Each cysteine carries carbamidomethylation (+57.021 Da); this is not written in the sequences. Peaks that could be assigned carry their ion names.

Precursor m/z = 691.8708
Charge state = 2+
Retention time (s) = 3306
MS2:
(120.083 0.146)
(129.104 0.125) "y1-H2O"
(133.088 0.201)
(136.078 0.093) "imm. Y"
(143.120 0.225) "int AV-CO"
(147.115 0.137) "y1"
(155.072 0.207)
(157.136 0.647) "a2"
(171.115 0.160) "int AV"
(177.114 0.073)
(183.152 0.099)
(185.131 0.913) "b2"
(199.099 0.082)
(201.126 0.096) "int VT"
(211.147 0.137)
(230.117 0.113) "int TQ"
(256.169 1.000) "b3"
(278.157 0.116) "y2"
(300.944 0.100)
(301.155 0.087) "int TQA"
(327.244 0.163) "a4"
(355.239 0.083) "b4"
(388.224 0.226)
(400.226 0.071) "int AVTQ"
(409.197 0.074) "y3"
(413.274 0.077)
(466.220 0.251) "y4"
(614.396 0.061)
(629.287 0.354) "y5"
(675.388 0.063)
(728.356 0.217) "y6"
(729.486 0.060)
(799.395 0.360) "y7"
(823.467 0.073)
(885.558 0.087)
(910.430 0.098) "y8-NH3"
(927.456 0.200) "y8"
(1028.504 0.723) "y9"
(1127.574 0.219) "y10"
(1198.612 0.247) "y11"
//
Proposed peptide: ALAVTQAVYGMMK - 99%
Modifications: none
Chemical formula: C61H103N15O17S2
Error: +12.5 ppm
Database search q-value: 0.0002
Precursor neutral mass: 1381.727 Da
Order taken from the database: A1-L2

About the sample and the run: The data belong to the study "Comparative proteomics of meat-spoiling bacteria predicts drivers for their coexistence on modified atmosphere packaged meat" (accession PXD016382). Recorded for this sample: material: bacterial cells; medium: meat simulation medium; time: exponential growth phase. Peptides were generated by digestion with trypsin. Measured on Q Exactive HF-X (HCD).